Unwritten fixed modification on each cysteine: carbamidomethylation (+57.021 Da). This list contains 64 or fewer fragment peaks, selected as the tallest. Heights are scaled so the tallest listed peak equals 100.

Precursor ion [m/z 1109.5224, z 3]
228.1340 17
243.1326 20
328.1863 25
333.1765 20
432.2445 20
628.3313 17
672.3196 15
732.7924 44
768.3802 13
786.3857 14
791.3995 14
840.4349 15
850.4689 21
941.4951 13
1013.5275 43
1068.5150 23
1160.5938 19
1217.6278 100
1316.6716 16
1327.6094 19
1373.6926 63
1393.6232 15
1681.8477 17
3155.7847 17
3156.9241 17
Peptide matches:
- MTEAQEDGQSTSELIGQFGVGFYSAFLVADK picked at isotope +1 (moderate)
- MTEAQEDGQ(+0.98)STSELIGQFGVGFYSAFLVADK (very weak)
- MTEAQ(+0.98)EDGQSTSELIGQFGVGFYSAFLVADK (very weak)
- MTEAQEDGQSTSELIGQ(+0.98)FGVGFYSAFLVADK (very weak)
Measured neutral mass: 3325.545 Da (M+1 peak)
Assignments (best match):
int(EL) 243.1326
y3 333.1765
y4 432.2445
y8 850.4689
y9 1013.5275
y10 1160.5938
y11 1217.6278
y12 1316.6716
y13 1373.6926

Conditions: Taxon: Homo sapiens. The sample: strain: HCA2-hTert; material: primary fibroblasts; genotype: ATG7 knockout; treatment: heavy SILAC labeling (13C6 Arg, 13C6 Lys); time: 2 days of labeling; medium: SILAC MEM with 15% dialyzed FBS; setting: confluent quiescent culture. Peptides were produced with trypsin as the protease. Method used for fragmentation: HCD.